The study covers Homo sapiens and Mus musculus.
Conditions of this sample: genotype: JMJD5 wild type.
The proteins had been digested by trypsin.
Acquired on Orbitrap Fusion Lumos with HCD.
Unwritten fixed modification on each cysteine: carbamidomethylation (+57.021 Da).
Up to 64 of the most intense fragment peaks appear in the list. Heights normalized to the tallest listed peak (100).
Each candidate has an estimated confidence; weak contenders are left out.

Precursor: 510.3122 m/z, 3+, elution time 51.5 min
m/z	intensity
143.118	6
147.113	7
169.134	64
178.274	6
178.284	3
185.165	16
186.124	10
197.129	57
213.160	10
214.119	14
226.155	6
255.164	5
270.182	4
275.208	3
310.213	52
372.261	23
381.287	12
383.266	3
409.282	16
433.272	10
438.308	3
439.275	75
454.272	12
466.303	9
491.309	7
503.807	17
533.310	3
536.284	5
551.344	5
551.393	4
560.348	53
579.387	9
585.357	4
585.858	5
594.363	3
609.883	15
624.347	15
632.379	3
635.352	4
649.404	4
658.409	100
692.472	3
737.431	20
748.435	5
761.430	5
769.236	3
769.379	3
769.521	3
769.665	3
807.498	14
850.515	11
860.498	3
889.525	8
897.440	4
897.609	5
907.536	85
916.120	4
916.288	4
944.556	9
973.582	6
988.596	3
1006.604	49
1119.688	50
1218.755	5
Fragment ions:
147.11  y1
169.13  int(PV-CO)
185.17  int(VL-CO)
186.12  a2
197.13  int(PV)
213.16  int(VL)
214.12  b2
226.16  int(PK)
255.16  y4²⁺
270.18  int(LVG)
275.21  y2
310.21  int(IPV)
372.26  y3
383.27  int(LVGL)
409.28  int(PVLV)
439.28  y12³⁺
454.27  y8²⁺
466.30  int(PVLVG)
491.31  y4-H2O
503.81  y9²⁺
551.34  y10-H2O²⁺
560.35  y10²⁺
579.39  int(PVLVGL)
609.88  y11²⁺
624.35  y5
649.40  y12-H2O²⁺
658.41  y12²⁺
737.43  y6
850.52  y7
889.53  y8-H2O
907.54  y8
988.60  y9-H2O
1006.60  y9
1119.69  y10
1218.76  y11
Peptide candidates:
- [Carbamyl]-GIPVLVGLLDHPKK (70%)